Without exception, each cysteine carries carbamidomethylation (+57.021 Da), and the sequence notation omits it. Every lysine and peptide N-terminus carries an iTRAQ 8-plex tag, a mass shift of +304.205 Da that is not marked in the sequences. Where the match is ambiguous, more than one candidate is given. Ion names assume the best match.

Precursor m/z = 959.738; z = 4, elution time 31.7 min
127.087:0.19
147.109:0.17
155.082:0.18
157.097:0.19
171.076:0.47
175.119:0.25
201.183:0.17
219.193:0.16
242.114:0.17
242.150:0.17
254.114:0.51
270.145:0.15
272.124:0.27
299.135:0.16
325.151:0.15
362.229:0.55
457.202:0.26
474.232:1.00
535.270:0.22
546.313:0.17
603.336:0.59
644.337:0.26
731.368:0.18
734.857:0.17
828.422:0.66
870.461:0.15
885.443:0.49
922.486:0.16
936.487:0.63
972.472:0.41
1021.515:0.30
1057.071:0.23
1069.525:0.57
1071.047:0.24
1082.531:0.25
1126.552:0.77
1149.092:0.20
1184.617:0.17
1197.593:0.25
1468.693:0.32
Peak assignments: 474.232: y4; 1126.552: y12; 828.422: y8; 936.487: b14++; 603.336: b4; 1069.525: y11; 362.229: b1; 254.114: internal P[Oxidation]GT-H2O; 885.443: y9; 171.076: internal P[Oxidation]G; 972.472: y10; 1468.693: y16; 1021.515: b16++; 272.124: internal P[Oxidation]GT; 644.337: y6; 457.202: y4-NH3; 1197.593: y13; 175.119: y1; 1082.531: b9; 1071.047: b17++; 535.270: y11++; 1149.092: b19++; 157.097: internal GV; 127.087: internal GP-CO; 155.082: internal GP; 731.368: y7; 546.313: b3; 734.857: y16++; 1184.617: b20++; 242.114: internal PSG; 299.135: internal GAP[Oxidation]G; 270.145: internal P[Oxidation]GV; 870.461: b7; 325.151: internal GPP[Oxidation]G
Candidate: GPSGPP[Oxidation]GPDGNKGEP[Oxidation]GVVGAP[Oxidation]GTAGPSGPSGLP[Oxidation]GER (likely)
Neutral mass: 3834.923 Da

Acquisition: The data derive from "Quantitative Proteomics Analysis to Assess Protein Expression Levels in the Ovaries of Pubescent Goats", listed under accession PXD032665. Organism: Capra hircus. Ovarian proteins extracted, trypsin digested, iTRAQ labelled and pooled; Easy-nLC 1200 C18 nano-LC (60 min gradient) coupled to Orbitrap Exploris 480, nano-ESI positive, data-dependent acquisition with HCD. Sample details: strain: Anhui white goat; material: ovary; itraq mix: prepubertal and pubertal ovaries. The proteins were cleaved with trypsin.